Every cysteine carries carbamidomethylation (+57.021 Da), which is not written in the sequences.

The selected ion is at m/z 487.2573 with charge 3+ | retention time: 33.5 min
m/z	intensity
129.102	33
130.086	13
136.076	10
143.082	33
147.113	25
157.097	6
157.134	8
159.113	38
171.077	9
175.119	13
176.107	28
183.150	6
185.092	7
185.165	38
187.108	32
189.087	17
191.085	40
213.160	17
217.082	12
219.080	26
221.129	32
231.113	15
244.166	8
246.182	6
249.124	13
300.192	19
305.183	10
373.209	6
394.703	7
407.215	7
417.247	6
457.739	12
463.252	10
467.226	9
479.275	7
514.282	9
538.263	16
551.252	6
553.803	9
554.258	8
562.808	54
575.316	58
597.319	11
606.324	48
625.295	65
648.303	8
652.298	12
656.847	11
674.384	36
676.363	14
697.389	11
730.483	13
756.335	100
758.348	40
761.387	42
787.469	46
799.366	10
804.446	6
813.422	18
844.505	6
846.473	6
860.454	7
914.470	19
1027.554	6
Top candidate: FTSPLTHNVSGTAK (near certain, 99%)
Calculated monoisotopic mass: 1458.7467 Da
Matched intensity: 28%
Backbone bonds with an ion: 9 of 13
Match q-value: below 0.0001
Neutral mass: 1458.750 Da
Order not shown by the fragments: N8-V9, S10-A13
Marked peaks:
129.102	33	y1-H2O+
130.086	13	y1-NH3+
136.076	10	unknown
143.082	33	unknown
147.113	25	y1+
157.097	6	unknown
157.134	8	unknown
159.113	38	unknown
171.077	9	unknown
175.119	13	unknown
176.107	28	unknown
183.150	6	unknown
185.092	7	unknown
185.165	38	unknown
187.108	32	unknown
189.087	17	unknown
191.085	40	unknown
213.160	17	unknown
217.082	12	unknown
219.080	26	unknown
221.129	32	a2+
231.113	15	b2-H2O+
244.166	8	unknown
246.182	6	unknown
249.124	13	b2+
300.192	19	unknown
305.183	10	unknown
373.209	6	unknown
394.703	7	unknown
407.215	7	y8++
417.247	6	unknown
457.739	12	y9++
463.252	10	y5+
467.226	9	unknown
479.275	7	unknown
514.282	9	y10++
538.263	16	unknown
551.252	6	unknown
553.803	9	y11-H2O++
554.258	8	unknown
562.808	54	y11++
575.316	58	unknown
597.319	11	y12-H2O++
606.324	48	y12++
625.295	65	unknown
648.303	8	unknown
652.298	12	unknown
656.847	11	y13++
674.384	36	unknown
676.363	14	y7+
697.389	11	unknown
730.483	13	unknown
756.335	100	unknown
758.348	40	unknown
761.387	42	unknown
787.469	46	unknown
799.366	10	unknown
804.446	6	unknown
813.422	18	y8+
844.505	6	unknown
846.473	6	unknown
860.454	7	unknown
914.470	19	y9+
1027.554	6	y10+
Likely interfering peptide: SVLVSAGNVK, 2+, precursor 487.29. Ions: b2+ 187.108, y2+ 246.182, b3+ 300.192, y4+ 417.247, y6+ 575.316, y7+ 674.384, y8+ 787.469

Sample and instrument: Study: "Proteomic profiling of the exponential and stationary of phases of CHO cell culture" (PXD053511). The sample analysed here came from Cricetulus griseus. Experimental condition: strain: CHO-K1GS (non-antibody producing); material: cell pellet; medium: CD FortiCHO with 4 mM L-glutamine; treatment: cycloheximide before harvest; dose: 100 µg/ml for 5 min; time: 96 h (exponential phase). Digested with trypsin. Spectra were recorded on Orbitrap Eclipse using HCD fragmentation.